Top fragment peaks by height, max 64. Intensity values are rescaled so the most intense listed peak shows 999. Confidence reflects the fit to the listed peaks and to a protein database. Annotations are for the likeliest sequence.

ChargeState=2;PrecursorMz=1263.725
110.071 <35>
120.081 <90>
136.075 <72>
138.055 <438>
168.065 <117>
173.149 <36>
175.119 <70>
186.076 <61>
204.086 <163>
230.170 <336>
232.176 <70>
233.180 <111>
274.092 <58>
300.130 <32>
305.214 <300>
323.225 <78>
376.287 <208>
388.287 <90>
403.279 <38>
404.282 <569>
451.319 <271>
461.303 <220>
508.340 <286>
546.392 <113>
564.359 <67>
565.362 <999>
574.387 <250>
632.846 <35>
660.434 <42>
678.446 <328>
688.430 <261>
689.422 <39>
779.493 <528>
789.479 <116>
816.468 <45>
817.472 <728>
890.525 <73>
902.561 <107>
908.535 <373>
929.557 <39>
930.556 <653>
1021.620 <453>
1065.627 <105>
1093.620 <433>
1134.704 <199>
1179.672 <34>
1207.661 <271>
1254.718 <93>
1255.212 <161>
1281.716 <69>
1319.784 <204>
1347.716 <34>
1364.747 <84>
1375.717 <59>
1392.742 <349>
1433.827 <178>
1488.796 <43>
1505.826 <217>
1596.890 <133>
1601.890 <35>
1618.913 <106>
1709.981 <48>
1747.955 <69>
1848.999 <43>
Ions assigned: Imm-Y 136.075 | NGQ internal 300.130 | whole tag 305.214 | a1 376.287 | b1 404.282 | y1 451.319 | b2 461.303 | y2 508.340 | a3 546.392 | y3 565.362 | b3 574.387 | y4-H2O 660.434 | y4 678.446 | b4 688.430 | y5 779.493 | a5 789.479 | b5 817.472 | y6-H2O 890.525 | a6 902.561 | y6 908.535 | b6 930.556 | y7 1021.620 | a7 1065.627 | b7 1093.620 | y8 1134.704 | a8 1179.672 | b8 1207.661 | prec-H2O++ 1254.718 | prec-NH3++ 1255.212 | y10 1319.784 | a10 1364.747 | b10-NH3 1375.717 | b10 1392.742 | y11 1433.827 | b11-NH3 1488.796 | b11 1505.826 | y12 1596.890 | b12-NH3 1601.890 | b12 1618.913 | y13 1709.981 | b13 1747.955 | b14 1848.999
Top candidate: (+304.21)-VGLNELYNGQILETIGGK(+304.21)
Match confidence: 0.99
Modifications: a TMTpro tag on the N-terminus and a TMTpro tag on K18 | Calculated monoisotopic mass: 2525.4350 Da | Backbone bonds with an ion: 16 of 17 | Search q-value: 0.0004 | Source protein: Periostin (POSTN, Q15063) | Protein's organism: Homo sapiens | Order taken from the database: G9-Q10

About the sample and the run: Taxonomy: Homo sapiens. Proteins were digested with trypsin. Spectra from Orbitrap Exploris 480, fragmentation method HCD.